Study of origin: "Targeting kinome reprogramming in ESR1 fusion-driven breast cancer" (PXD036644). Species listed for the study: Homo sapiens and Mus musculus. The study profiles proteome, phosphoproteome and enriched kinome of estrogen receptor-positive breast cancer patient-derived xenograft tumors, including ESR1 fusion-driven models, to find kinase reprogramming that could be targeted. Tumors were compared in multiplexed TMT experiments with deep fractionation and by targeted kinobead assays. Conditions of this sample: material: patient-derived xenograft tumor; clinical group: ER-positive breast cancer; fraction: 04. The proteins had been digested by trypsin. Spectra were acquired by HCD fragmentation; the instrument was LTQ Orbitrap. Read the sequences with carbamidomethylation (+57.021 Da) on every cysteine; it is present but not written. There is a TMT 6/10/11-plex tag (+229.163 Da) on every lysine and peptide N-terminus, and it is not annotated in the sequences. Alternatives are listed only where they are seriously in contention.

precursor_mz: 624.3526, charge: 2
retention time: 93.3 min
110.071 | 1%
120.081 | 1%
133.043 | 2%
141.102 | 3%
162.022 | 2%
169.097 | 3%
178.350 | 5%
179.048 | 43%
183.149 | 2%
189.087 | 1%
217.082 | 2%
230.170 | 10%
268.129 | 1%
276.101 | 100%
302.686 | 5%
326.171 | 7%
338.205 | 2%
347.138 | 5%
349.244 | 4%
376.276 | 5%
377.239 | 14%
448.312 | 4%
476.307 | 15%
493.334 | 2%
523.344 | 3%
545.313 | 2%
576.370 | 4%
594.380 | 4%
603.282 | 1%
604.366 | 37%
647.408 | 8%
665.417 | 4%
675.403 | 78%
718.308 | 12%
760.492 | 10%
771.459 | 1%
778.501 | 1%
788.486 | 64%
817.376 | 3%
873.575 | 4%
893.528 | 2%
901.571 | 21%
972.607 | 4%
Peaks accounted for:
179.05: y1
276.10: y2
347.14: y3
377.24: b1
476.31: b2
604.37: b3
675.40: b4
788.49: b5
901.57: b6
972.61: b7
771.46: b5-NH3
349.24: a1
448.31: a2
576.37: a3
647.41: a4
760.49: a5
873.58: a6
141.10: internal AP-CO
169.10: internal AP
120.08: imm(F)
133.04: imm(C(cam))
230.17: whole tag
Hits: {"FVQALLAPC": "99%"}
Mods: only the fixed ones; Formula: C55[13C]4H95N12[15N]O14S; Calculated mass: 1246.6947 Da; Precursor mass error: -3.2 ppm; Matched intensity: 87%; Backbone bonds with an ion: 8 of 8; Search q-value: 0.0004; Observed mass: 1246.691 Da; Cleavage: one end was not made by the enzyme; Residues whose order the peaks leave open: none